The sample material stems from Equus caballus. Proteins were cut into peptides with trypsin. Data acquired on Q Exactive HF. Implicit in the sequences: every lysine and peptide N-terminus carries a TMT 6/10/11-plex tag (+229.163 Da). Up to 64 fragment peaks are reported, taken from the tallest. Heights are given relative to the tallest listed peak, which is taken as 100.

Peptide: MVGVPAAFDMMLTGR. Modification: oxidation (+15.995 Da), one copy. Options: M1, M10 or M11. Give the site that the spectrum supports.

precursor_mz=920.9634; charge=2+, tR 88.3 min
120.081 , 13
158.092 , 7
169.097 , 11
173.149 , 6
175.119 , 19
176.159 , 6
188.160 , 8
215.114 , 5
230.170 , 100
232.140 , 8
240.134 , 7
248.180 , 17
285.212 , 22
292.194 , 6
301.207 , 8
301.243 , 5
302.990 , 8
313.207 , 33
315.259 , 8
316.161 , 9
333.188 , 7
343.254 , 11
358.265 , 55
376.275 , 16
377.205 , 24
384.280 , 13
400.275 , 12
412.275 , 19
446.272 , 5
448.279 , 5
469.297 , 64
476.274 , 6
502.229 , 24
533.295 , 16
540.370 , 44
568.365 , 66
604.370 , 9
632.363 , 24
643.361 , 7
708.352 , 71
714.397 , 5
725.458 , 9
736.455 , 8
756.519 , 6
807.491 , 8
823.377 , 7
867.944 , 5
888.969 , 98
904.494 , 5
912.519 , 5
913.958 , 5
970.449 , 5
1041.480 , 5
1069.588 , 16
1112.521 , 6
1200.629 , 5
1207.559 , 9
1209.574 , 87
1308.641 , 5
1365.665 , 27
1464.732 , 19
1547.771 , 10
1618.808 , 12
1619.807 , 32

Assigned site M1: M[Oxidation]VGVPAAFDMMLTGR. Agreement with y6 at 708.352, y11 at 1209.574 and y13 at 1365.665 is found for M1 but not for M10. What is seen for y6 at 708.352, y11 at 1209.574 and y13 at 1365.665 fits M1 and does not fit M11.

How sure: 99%
Matched peaks: 175.119 -> y1; 232.140 -> y2; 333.188 -> y3; 446.272 -> y4; 708.352 -> y6; 823.377 -> y7; 970.449 -> y8; 1041.480 -> y9; 1112.521 -> y10; 1209.574 -> y11; 1308.641 -> y12; 1365.665 -> y13; 1464.732 -> y14; 377.205 -> b1; 476.274 -> b2; 533.295 -> b3; 632.363 -> b4; 158.092 -> y1-NH3; 215.114 -> y2-NH3; 316.161 -> y3-NH3; 412.275 -> b2-CH4SO; 469.297 -> b3-CH4SO; 568.365 -> b4-CH4SO; 736.455 -> b6-CH4SO; 807.491 -> b7-CH4SO; 1069.588 -> b9-CH4SO; 1200.629 -> b10-CH4SO; 448.279 -> a2; 604.370 -> a4; 888.969 -> prec-CH4SO^2+; 240.134 -> int PAA; 502.229 -> int PAAFD; 120.081 -> F immonium; 230.170 -> intact tag